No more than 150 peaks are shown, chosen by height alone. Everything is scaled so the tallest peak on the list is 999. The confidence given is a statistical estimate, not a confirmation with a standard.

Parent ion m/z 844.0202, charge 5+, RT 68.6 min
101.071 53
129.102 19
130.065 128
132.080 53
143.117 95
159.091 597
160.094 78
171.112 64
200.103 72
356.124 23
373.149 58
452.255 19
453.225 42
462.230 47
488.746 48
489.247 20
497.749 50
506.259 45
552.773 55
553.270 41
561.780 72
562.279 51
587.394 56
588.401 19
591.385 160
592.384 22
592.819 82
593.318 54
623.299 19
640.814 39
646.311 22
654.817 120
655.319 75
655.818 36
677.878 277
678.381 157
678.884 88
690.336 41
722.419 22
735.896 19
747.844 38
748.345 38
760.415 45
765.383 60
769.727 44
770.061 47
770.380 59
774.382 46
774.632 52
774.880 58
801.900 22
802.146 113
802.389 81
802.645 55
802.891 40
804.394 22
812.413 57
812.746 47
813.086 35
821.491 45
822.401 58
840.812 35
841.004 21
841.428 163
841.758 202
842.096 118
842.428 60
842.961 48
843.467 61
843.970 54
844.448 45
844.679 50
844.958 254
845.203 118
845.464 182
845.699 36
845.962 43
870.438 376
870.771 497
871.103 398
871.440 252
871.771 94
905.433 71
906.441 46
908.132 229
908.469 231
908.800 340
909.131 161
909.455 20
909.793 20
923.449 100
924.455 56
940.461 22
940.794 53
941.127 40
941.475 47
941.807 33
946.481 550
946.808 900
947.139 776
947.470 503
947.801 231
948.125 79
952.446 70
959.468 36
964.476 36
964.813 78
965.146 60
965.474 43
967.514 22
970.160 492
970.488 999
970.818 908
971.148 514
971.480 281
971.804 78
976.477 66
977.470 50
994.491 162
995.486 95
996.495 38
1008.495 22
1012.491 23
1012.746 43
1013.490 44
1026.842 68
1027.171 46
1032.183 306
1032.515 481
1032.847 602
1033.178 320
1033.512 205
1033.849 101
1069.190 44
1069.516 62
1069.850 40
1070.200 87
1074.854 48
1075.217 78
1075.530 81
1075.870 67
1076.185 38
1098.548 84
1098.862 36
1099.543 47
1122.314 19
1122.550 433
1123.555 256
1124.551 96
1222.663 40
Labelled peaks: 592.819 [y10++]; 677.878 [y12++]; 452.255 [y12+++]; 769.727 [y19+++]; 812.413 [y20+++]; 841.428 [y21+++]; 870.438 [y22+++]; 908.132 [y23+++]; 946.481 [y24+++]; 970.160 [y25+++]; 1032.183 [y26+++]; 1074.854 [y27+++]; 1098.548 [y28+++]; 171.112 [b2+]; 765.383 [b7+]; 822.401 [b8+]; 923.449 [b9+]; 462.230 [b9++]; 994.491 [b10+]; 497.749 [b10++]; 1122.550 [b11+]; 561.780 [b11++]; 654.817 [b12++]; 690.336 [b13++]; 747.844 [b14++]; 804.394 [b15++]; 748.345 [b7-NH3+]; 905.433 [b9-H2O+]; 453.225 [b9-H2O++]; 976.477 [b10-H2O+]; 488.746 [b10-H2O++]; 552.773 [b11-H2O++]; 646.311 [b12-NH3++]; 143.117 [a2+]; 200.103 [internal-AQ]; 373.149 [internal-WAD]; 101.071 [immonium Q]; 159.091 [immonium W]; 160.094 [immonium W 13C]; 489.247 [b10-H2O++ 13C]; 553.270 [b11-H2O++ 13C]; 562.279 [b11++ 13C]; 593.318 [y10++ 13C]; 655.319 [b12++ 13C]; 655.818 [b12++ 13C2]; 678.381 [y12++ 13C]; 678.884 [y12++ 13C2]; 770.061 [y19+++ 13C]; 812.746 [y20+++ 13C]; 813.086 [y20+++ 13C2]; 841.758 [y21+++ 13C]; 842.096 [y21+++ 13C2]; 842.428 [y21+++ 13C3]; 870.771 [y22+++ 13C]; 871.103 [y22+++ 13C2]; 871.440 [y22+++ 13C3]; 906.441 [b9-H2O+ 13C]; 908.469 [y23+++ 13C]; 908.800 [y23+++ 13C2]; 909.131 [y23+++ 13C3]; 924.455 [b9+ 13C]; 946.808 [y24+++ 13C]; 947.139 [y24+++ 13C2]; 947.470 [y24+++ 13C3]; 970.488 [y25+++ 13C]; 970.818 [y25+++ 13C2]; 971.148 [y25+++ 13C3]; 995.486 [b10+ 13C]; 996.495 [b10+ 13C2]; 1032.515 [y26+++ 13C]; 1032.847 [y26+++ 13C2]; 1033.178 [y26+++ 13C3]; 1123.555 [b11+ 13C]; 1124.551 [b11+ 13C2]
Possible peptides:
- AVTLHDQGTAQWADLSSQFYLREEDIGKNRAEVSQPR 99%
Mods: none; Chemical formula: C182H283N55O61; Monoisotopic mass: 4215.0733 Da; Mass error: -2.1 ppm; Intensity explained: 76%; Organism: Homo sapiens

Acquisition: This sample is of Homo sapiens origin. The sample: extract: whole proteome; method: triplex SILAC (light/medium/heavy), basic reversed-phase fractionation, Q Exactive; silac mix: light lenalidomide 1 uM, medium lenalidomide 10 uM, heavy DMSO; fraction: 15. The peptides come from proteins digested with trypsin. Fragmentation technique: HCD.